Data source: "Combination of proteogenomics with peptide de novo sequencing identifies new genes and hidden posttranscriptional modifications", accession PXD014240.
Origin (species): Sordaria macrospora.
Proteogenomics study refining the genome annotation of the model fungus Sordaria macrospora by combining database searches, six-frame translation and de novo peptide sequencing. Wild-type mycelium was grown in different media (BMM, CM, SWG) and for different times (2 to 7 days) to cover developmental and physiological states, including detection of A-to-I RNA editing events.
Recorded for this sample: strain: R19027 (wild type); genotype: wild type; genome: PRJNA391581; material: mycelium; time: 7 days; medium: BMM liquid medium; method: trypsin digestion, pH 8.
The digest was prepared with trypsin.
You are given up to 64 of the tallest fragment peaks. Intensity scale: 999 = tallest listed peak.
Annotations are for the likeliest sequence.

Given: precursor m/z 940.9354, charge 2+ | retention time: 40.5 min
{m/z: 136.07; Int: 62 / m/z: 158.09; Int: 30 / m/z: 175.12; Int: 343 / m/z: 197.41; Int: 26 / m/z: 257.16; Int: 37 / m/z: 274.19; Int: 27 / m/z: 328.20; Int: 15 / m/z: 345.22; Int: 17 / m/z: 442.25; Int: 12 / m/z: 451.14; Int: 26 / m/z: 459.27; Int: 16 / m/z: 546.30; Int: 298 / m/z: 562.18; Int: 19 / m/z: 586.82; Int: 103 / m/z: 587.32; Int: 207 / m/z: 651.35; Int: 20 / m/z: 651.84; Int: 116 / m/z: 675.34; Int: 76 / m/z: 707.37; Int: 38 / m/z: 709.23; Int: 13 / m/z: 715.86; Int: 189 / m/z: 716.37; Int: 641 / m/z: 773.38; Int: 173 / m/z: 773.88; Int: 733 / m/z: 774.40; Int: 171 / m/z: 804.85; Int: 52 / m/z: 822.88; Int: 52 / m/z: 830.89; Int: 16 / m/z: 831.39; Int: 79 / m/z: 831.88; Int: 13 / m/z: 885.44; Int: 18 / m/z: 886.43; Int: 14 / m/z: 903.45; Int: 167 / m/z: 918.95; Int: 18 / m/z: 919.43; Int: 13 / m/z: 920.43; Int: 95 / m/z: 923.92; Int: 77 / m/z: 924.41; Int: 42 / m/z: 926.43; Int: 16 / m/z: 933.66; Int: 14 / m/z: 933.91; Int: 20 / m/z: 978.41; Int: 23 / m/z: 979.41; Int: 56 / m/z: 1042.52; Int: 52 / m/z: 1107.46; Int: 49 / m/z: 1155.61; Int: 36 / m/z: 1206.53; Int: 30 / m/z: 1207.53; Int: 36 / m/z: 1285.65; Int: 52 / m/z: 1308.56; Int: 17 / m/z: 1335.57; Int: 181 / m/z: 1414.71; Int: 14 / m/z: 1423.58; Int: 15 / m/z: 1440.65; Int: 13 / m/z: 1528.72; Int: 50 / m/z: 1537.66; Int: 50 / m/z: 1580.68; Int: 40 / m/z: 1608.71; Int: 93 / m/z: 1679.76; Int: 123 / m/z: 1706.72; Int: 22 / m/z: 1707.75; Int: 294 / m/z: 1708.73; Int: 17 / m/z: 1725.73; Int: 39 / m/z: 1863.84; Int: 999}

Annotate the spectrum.
136.07 → Y immonium
158.09 → y1-NH3
175.12 → y1
257.16 → y2-NH3
274.19 → y2
328.20 → y3-NH3
345.22 → y3
442.25 → y4-NH3
451.14 → b4
459.27 → y4
546.30 → y5
562.18 → b5-H2O
586.82 → y10²⁺
651.35 → y11²⁺
675.34 → y6
709.23 → b6
715.86 → y12²⁺
773.38 → y13²⁺
774.40 → y7
830.89 → y14²⁺
885.44 → y8-H2O
886.43 → y8-NH3
903.45 → y8
978.41 → b8
1042.52 → y9-NH3
1107.46 → b9
1155.61 → y10-NH3
1206.53 → b10
1207.53 → b10 13C
1335.57 → b11
1528.72 → y13-NH3

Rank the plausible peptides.
YGDDEELREVESNAVR
How sure: firm, 99%

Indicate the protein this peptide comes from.
Luciferase-like domain-containing protein (SMACR_08553, A0A8S9A1G6), residues 338 to 353.

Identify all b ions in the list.
b4, b6, b8, b9, b10 and b11.

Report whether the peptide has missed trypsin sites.
Missed after R8; count 1.

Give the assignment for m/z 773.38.
m/z 773.38, ion y13²⁺, the last 13 residues (DEELREVESNAVR), charge 2+.